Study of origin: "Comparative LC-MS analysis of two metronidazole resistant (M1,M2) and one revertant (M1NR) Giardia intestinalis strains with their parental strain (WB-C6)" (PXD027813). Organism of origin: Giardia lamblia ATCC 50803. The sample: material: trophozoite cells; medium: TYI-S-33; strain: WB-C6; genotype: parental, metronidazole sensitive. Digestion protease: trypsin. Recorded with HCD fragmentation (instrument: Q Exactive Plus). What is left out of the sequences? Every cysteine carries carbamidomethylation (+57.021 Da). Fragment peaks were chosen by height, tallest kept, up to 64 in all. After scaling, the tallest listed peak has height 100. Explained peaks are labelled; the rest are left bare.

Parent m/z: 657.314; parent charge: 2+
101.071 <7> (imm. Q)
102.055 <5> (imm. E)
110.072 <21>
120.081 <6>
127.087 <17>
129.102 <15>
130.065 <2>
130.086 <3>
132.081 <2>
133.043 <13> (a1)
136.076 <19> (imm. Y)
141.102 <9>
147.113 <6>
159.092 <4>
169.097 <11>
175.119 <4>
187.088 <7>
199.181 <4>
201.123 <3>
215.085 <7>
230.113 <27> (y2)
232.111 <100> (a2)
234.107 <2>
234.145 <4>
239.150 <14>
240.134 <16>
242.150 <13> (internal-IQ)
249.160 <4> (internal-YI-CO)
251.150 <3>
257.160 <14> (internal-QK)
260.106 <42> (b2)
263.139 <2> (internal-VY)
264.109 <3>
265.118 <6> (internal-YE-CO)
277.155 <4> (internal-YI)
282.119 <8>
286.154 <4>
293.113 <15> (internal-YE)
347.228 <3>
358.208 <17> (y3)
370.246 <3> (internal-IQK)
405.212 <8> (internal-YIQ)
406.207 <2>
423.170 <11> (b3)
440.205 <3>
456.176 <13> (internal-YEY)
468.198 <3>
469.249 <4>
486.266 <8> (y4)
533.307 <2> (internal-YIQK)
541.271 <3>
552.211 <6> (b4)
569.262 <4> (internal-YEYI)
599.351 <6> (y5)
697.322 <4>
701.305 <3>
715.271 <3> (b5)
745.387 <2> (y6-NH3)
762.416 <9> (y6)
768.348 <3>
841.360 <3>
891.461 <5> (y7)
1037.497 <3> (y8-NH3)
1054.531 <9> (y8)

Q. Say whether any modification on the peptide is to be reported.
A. Modifications to report: none.

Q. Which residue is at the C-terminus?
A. Residue: asparagine (N).

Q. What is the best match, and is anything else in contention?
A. CVYEYIQKPN 0.99

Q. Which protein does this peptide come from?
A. Dynamin (GL50803_0014373, E2RU04, Giardia intestinalis), residues 171 to 180.

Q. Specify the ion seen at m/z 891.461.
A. For m/z 891.461, the assignment is y7: the last 7 residues (EYIQKPN), charge 1+.